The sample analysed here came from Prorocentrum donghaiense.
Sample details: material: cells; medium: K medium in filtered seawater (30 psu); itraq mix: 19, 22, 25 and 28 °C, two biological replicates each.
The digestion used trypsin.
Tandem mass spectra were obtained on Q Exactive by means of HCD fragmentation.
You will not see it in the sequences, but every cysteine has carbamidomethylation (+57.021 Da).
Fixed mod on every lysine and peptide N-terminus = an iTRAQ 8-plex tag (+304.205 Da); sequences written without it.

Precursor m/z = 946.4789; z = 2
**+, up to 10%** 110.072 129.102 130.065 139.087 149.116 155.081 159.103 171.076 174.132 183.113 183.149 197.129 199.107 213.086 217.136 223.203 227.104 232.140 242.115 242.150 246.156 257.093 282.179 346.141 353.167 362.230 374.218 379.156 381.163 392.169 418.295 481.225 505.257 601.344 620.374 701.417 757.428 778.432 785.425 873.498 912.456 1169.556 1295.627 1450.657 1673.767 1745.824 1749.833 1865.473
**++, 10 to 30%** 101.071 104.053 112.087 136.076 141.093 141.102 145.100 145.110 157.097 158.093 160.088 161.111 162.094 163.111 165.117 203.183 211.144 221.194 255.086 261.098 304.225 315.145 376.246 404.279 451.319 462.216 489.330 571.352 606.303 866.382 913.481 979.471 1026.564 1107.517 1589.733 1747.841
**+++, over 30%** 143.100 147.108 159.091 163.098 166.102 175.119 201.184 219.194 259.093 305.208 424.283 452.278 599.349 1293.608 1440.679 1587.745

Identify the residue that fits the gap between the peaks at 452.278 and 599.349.
A gap of 147.071 fits phenylalanine (F), residue mass 147.068.

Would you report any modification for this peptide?
No, none to report.

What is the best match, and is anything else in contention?
FFWQIMETMQAR
Conf.: very high

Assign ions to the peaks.
y1 (175.119); y2 (246.156); y3 (374.218); y4 (505.257); y5 (606.303); y7 (866.382); y8 (979.471); y9 (1107.517); y10 (1293.608); y11 (1440.679); b1 (452.278); b2 (599.349); b3 (785.425); b4 (913.481); b5 (1026.564); y1-NH3 (158.093); y8-H2O++ (481.225); a1 (424.283); a2 (571.352); a3 (757.428); int(FWQ) (462.216); imm(Q) (101.071); imm(M) (104.053); imm(R-NH3) (112.087); imm(W) (159.091)

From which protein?
PBP domain-containing protein (PCOR1329_LOCUS66741, A0ABN9WF54, Prorocentrum cordatum), residues 35 to 46.

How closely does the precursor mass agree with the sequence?
The calculated m/z equals 946.4787; accordingly, the error equals +0.3 ppm.